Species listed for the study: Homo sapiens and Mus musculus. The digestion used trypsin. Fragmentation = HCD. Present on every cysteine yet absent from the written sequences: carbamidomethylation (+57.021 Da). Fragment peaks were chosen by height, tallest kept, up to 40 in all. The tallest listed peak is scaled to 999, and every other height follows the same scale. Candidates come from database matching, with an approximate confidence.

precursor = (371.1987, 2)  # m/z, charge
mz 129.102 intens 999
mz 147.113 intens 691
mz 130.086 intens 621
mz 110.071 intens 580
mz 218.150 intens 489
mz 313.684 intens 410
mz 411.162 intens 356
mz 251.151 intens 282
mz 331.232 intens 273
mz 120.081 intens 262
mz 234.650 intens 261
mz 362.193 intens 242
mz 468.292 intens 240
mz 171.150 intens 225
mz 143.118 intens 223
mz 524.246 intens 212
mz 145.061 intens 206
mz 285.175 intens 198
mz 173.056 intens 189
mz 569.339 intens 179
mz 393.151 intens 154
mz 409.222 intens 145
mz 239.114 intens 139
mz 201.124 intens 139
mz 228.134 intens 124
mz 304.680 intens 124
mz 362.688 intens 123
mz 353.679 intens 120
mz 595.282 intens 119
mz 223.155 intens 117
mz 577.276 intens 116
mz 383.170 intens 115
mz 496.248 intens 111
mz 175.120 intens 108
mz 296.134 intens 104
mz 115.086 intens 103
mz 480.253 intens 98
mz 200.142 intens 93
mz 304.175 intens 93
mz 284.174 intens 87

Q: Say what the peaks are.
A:
110.071: H immonium
129.102: y1-H2O+
130.086: y1-NH3+
145.061: a2+
147.113: y1+
173.056: b2+
201.124: y2-NH3+
218.150: y2+
223.155: internal HI-CO
234.650: y4++
239.114: internal TH
251.151: internal HI
285.175: y5++
296.134: internal GTH
304.680: y6-H2O++
313.684: y6++
331.232: y3+
362.193: p-H2O++
362.688: p-NH3++
383.170: a4+
393.151: b4-H2O+
409.222: internal GTHI
411.162: b4+
468.292: y4+
496.248: a5+
524.246: b5+
569.339: y5+
577.276: b6-H2O+
595.282: b6+

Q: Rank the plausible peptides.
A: DGTHIAK (high)

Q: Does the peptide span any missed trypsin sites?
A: None present.

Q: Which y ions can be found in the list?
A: y1, y2, y3, y4, y5 and y6.